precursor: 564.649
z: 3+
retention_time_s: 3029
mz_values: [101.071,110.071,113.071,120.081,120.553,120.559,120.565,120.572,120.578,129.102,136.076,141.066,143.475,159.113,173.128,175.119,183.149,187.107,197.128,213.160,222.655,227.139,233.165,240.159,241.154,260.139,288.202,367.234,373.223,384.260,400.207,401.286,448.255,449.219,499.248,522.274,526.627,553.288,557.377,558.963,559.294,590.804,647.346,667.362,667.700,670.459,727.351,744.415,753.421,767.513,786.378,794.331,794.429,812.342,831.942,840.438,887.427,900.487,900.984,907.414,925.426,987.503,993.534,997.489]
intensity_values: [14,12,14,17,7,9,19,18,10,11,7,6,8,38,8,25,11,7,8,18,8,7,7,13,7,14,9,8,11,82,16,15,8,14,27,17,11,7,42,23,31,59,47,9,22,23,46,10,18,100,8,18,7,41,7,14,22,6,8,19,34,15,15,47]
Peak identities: 175.119 -> y1 +R; 288.202 -> y2 +I; 401.286 -> y3 +I; 557.377 -> y4 +K(+27.99); 670.459 -> y5 +L; 767.513 -> y6 +P; 384.260 -> y6^2+; 753.421 -> y12^2+; 187.107 -> b2 +SV; 812.342 -> b7; 925.426 -> b8 +L; 744.415 -> y12-H2O^2+; 794.331 -> b7-H2O; 907.414 -> b8-H2O; 159.113 -> a2; 367.234 -> int. PLK(+27.99); 110.071 -> imm. H
Proposed peptide: SVEEHETLPLK(+27.99)IIR
Confidence: 90%
Monoisotopic mass: 1690.9254 Da
Backbone bonds with an ion: 8 of 13
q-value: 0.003
From protein: Zinc finger protein sdc-3 (sdc-3, P34706)
Position in protein: 1788-1801
Taxon: Caenorhabditis elegans
Observed mass: 1690.925 Da
Order not fixed by the main ion series: S1-V2, E3-T7

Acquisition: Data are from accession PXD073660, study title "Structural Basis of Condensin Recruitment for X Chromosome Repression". Species: Caenorhabditis elegans. Protease used: trypsin. The mass spectrometer was Orbitrap Ascend.